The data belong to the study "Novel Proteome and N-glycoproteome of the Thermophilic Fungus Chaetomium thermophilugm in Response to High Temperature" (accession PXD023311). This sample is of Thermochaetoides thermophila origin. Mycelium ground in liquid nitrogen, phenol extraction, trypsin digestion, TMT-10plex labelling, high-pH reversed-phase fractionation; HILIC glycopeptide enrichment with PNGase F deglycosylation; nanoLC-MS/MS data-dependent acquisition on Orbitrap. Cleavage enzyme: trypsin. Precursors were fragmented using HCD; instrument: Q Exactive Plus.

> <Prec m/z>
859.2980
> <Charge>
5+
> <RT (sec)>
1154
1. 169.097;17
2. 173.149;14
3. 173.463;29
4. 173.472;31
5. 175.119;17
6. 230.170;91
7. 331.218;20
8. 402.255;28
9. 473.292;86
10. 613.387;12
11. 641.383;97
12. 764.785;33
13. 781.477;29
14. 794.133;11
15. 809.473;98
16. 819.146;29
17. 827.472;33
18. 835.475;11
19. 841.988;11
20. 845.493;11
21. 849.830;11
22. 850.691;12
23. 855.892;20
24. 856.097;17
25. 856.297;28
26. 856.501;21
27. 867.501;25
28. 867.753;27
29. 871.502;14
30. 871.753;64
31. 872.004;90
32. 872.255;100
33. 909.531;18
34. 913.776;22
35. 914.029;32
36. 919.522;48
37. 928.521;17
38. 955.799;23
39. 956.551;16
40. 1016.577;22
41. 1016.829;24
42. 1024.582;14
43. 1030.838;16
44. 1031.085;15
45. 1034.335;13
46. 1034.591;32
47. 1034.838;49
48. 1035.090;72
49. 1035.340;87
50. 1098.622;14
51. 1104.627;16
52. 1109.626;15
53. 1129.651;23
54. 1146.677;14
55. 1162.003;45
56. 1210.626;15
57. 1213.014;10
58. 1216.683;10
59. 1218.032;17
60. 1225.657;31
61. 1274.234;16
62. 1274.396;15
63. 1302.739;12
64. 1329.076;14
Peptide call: (+229.16)-TAAPAPAPPK(+229.16)QE(+57.02)APASPK(+229.16)PASK(+229.16)PAETPAVTLGNR
Confidence in the match: 35%
Runners-up: none
Neutral mass: 4291.454 Da
Assigned peaks: 809.473 is b7, 641.383 is b5, 230.170 is tag ion, 473.292 is b3, 919.522 is y16 2+, 1162.003 is y27 3+, 827.472 is y8, 764.785 is y18 3+, 1225.657 is y12, 819.146 is b18 3+, 781.477 is a7, 402.255 is b2, 856.297 is precursor-NH3 5+ M+2, 1129.651 is y26 3+, 856.501 is precursor-NH3 5+ M+3, 331.218 is b1, 855.892 is precursor-NH3 5+, 856.097 is precursor-NH3 5+ M+1, 928.521 is y9, 175.119 is y1, 1218.032 is y29 3+, 1274.234 is y21 2+, 1146.677 is y18 2+, 613.387 is a5, 849.830 is y21 3+, 835.475 is y14 2+